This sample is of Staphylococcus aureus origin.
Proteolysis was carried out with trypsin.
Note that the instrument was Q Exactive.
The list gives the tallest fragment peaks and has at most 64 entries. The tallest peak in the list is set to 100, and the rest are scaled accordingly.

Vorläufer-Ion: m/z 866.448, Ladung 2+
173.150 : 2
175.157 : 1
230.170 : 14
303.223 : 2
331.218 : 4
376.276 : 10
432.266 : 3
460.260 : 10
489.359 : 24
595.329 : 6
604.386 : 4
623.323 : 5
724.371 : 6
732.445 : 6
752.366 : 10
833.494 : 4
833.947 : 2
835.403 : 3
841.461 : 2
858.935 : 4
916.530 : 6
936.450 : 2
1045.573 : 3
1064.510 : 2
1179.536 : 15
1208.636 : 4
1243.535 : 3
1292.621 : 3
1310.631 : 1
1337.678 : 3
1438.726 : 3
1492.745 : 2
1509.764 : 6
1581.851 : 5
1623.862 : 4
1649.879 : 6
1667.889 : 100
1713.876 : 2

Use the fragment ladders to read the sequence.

Since the precursor at m/z 866.448 has charge 2+, its neutral mass is 1730.881 Da.

Start at 19.018 (water plus a proton) and follow the y series from the C-terminus:
y1 376.276: +357.258 = K(+229.16)
y2 489.359: +113.083 = L/I
y3 604.386: +115.027 = D
y4 732.445: +128.059 = Q
y5 833.494: +101.049 = T
Subtract the last y ion from the whole peptide (MH+): 898.39 = a gap, left open

Starting from a proton (1.007), the b series reads from the N-terminus:
b1 331.218: +330.211 = T with the terminal +229.16
b2 460.260: +129.042 = E
b3 623.323: +163.063 = Y
b4 752.366: +129.043 = E
b(n) 1243.535: +491.169 = a gap, left open
The whole peptide (MH+ - H2O) lies 470.34 above the last b ion, matching a gap (could be K(+229.16) + L/I, in either order)

The complement of y 833.494 lies 147.04 from b 752.366: M(+15.99)

The peptide matched here is (+229.16)-TEYEM(+15.99)TQDLK(+229.16); its mass is calculated as 1730.880 Da. The steps do not tell L from I, so the letters chosen there are not shown by the ladders.

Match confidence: firm
Assigned peaks: 376.276 = y1+, 489.359 = y2+, 604.386 = y3+, 732.445 = y4+, 833.494 = y5+, 331.218 = b1+, 460.260 = b2+, 623.323 = b3+, 752.366 = b4+, 1243.535 = b8+, 916.530 = y6-CH4SO+, 1045.573 = y7-CH4SO+, 1208.636 = y8-CH4SO+, 1337.678 = y9-CH4SO+, 835.403 = b5-CH4SO+, 936.450 = b6-CH4SO+, 1064.510 = b7-CH4SO+, 1179.536 = b8-CH4SO+, 1292.621 = b9-CH4SO+, 303.223 = a1+, 432.266 = a2+, 595.329 = a3+, 724.371 = a4+, 230.170 = cleaved tag